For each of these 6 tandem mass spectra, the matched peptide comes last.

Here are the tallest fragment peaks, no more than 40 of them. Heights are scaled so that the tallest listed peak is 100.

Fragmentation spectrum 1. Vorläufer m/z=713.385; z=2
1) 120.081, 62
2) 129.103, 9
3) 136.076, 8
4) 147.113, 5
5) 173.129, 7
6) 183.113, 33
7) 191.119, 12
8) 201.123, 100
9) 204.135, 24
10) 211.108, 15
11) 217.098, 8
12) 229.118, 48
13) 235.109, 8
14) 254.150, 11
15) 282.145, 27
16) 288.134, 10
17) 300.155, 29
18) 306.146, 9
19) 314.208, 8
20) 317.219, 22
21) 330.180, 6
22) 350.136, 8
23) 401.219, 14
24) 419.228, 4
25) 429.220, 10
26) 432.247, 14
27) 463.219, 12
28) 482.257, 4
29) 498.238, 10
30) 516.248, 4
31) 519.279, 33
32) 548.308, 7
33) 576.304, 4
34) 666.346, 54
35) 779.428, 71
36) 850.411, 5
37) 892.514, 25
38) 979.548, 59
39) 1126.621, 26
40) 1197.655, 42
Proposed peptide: EVAFSILFSDIGK
ID confidence: almost certain, 99%
Monoisotopic mass: 1424.7551 Da
Peaks accounted for: 201.123 a2, 779.428 y7, 120.081 immonium F, 979.548 y9, 666.346 y6, 229.118 b2, 1197.655 y11, 519.279 y5, 300.155 b3, 282.145 b3-H2O, 1126.621 y10, 892.514 y8, 204.135 y2, 317.219 y3, 211.108 b2-H2O, 432.247 y4, 463.219 internal-LFSD, 429.220 b4-H2O, 288.134 internal-AFS-H2O, 306.146 internal-AFS, 129.103 y1-H2O, 235.109 internal-FS, 350.136 internal-FSD, 314.208 internal-SIL, 217.098 internal-FS-H2O, 147.113 y1, 419.228 internal-AFSI, 516.248 b5-H2O

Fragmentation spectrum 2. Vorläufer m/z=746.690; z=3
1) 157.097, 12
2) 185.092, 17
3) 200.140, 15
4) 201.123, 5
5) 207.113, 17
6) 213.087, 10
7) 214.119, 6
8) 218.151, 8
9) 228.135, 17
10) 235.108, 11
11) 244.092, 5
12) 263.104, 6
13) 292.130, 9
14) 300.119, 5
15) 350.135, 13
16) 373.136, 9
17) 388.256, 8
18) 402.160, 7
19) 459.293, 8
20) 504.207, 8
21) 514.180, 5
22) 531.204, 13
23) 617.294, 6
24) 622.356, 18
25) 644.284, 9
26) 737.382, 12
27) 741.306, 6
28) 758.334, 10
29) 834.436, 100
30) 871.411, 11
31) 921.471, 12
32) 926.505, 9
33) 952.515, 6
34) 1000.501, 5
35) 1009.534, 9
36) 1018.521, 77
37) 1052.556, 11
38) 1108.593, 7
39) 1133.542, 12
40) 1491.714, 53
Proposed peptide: ASNEEINISFDPSPDYAGIAK
ID confidence: almost certain, 99%
Monoisotopic mass: 2237.0488 Da
Peaks accounted for: 834.436 y8, 1018.521 y10, 622.356 y6, 207.113 internal-SF-CO, 228.135 internal-IN, 185.092 internal-PS, 200.140 y2-H2O, 531.204 b5, 350.135 internal-SFD, 157.097 internal-PS-CO, 1133.542 y11, 737.382 y7, 921.471 y9, 235.108 internal-SF, 871.411 b8, 213.087 internal-DP, 758.334 b7, 373.136 internal-NEE, 292.130 internal-YAG, 644.284 b6, 504.207 internal-PDYAG, 218.151 y2, 388.256 y4, 459.293 y5, 402.160 b4, 263.104 internal-FD, 617.294 internal-PDYAGI, 741.306 b7-NH3, 244.092 internal-NE, 1000.501 y10-H2O, 300.119 internal-DPS, 201.123 y2-NH3, 514.180 b5-NH3

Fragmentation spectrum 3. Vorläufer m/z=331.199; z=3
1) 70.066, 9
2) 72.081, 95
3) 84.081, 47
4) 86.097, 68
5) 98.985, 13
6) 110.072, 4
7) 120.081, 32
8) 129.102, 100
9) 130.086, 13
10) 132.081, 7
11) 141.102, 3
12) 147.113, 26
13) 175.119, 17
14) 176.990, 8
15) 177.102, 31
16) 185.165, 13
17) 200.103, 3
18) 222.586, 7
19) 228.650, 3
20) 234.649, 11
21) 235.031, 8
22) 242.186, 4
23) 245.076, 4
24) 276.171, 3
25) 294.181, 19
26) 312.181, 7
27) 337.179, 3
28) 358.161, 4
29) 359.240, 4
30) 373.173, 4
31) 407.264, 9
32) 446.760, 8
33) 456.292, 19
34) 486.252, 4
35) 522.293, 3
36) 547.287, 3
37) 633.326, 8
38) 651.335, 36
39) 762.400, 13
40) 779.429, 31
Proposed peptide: VLKEDIFK
ID confidence: almost certain, 99%
Monoisotopic mass: 990.5750 Da
Peaks accounted for: 129.102 y1-H2O, 72.081 immonium V, 86.097 immonium L/I, 84.081 immonium K-NH3, 651.335 y5, 120.081 immonium F, 779.429 y6, 147.113 y1, 294.181 y2, 185.165 a2, 762.400 y6-NH3, 130.086 y1-NH3, 407.264 y3, 446.760 y7++, 633.326 y5-H2O, 358.161 internal-EDI, 373.173 internal-KED, 245.076 internal-ED, 242.186 internal-LK, 522.293 y4, 276.171 y2-H2O

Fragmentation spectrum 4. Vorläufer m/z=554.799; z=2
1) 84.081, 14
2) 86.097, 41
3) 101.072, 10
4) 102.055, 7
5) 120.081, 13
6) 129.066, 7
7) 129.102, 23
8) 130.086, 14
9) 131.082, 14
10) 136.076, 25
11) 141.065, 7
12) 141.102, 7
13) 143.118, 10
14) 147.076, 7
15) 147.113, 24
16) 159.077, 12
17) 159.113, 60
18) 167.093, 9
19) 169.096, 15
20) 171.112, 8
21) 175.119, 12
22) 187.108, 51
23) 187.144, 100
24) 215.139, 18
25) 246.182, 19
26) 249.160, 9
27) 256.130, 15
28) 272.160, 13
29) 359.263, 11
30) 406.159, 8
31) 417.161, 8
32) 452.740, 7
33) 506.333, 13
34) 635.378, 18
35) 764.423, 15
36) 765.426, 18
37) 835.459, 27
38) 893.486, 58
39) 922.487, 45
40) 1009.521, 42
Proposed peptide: VSSAEEFIVK
ID confidence: almost certain, 99%
Monoisotopic mass: 1107.5812 Da
Peaks accounted for: 159.113 a2, 187.108 b2, 922.487 y8, 1009.521 y9, 86.097 immonium L/I, 835.459 y7, 147.113 y1, 129.102 y1-H2O, 246.182 y2, 635.378 y5, 256.130 b3-H2O, 764.423 y6, 169.096 b2-H2O, 130.086 y1-NH3, 131.082 internal-SA-CO, 84.081 immonium K-NH3, 120.081 immonium F, 506.333 y4, 159.077 internal-SA, 359.263 y3, 417.161 internal-SAEE, 406.159 internal-EEF, 102.055 immonium E, 452.740 y8-H2O++, 141.065 internal-SA-H2O

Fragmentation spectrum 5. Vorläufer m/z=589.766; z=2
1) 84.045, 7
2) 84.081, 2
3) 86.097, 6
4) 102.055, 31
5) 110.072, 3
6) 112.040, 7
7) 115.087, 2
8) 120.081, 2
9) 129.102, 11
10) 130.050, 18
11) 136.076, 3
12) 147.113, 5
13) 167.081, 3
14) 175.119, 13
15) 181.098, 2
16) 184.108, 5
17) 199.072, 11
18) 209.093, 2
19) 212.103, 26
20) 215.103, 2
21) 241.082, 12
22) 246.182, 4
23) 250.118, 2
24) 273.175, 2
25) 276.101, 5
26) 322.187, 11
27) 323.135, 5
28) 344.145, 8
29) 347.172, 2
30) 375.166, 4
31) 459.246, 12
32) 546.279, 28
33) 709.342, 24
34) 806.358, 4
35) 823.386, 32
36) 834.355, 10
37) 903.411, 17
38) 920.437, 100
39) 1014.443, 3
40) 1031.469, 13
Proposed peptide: (ac)-SEPNYSHFR
ID confidence: almost certain, 99%
Monoisotopic mass: 1177.5152 Da
Peaks accounted for: 920.437 y7, 823.386 y6, 102.055 a1, 546.279 y4, 212.103 internal-PN, 709.342 y5, 130.050 b1, 903.411 y7-NH3, 1031.469 y8-H2O, 175.119 y1, 459.246 y3, 241.082 b2-H2O, 322.187 y2, 84.045 immonium E-H2O, 184.108 internal-PN-CO, 806.358 y6-NH3, 375.166 internal-PNY, 110.072 immonium H, 136.076 immonium Y, 120.081 immonium F

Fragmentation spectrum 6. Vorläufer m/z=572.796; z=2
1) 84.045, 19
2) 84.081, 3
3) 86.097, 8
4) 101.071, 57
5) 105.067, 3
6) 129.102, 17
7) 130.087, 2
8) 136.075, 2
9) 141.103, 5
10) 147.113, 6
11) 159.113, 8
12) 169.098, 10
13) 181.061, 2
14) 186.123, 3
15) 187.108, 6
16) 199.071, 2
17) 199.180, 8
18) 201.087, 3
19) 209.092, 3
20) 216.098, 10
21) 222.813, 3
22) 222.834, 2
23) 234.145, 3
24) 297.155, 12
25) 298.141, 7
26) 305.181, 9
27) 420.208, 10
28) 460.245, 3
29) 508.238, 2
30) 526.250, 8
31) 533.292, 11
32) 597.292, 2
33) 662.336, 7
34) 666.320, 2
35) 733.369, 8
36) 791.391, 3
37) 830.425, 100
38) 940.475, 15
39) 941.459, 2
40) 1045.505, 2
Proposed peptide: VSQPAELDASK
ID confidence: almost certain, 99%
Monoisotopic mass: 1143.5772 Da
Peaks accounted for: 830.425 y8, 101.071 immonium Q, 84.045 immonium E-H2O, 129.102 y1-H2O, 940.475 y9-H2O, 297.155 b3-H2O, 533.292 y5, 169.098 b2-H2O, 216.098 internal-SQ, 420.208 y4, 305.181 y3, 733.369 y7, 159.113 a2, 86.097 immonium L/I, 526.250 internal-PAELD, 298.141 b3-NH3, 662.336 y6, 187.108 b2, 147.113 y1, 201.087 internal-AE, 234.145 y2, 84.081 immonium K-NH3, 941.459 y9-NH3, 130.087 y1-NH3, 1045.505 y10

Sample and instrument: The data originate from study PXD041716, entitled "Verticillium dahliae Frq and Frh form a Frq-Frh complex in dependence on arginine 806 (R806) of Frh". Sample source (organism): Verticillium dahliae JR2. Proteolytic enzyme: trypsin. Measured on Q Exactive HF. The software merged each recognised isotope cluster into one peak at charge 1.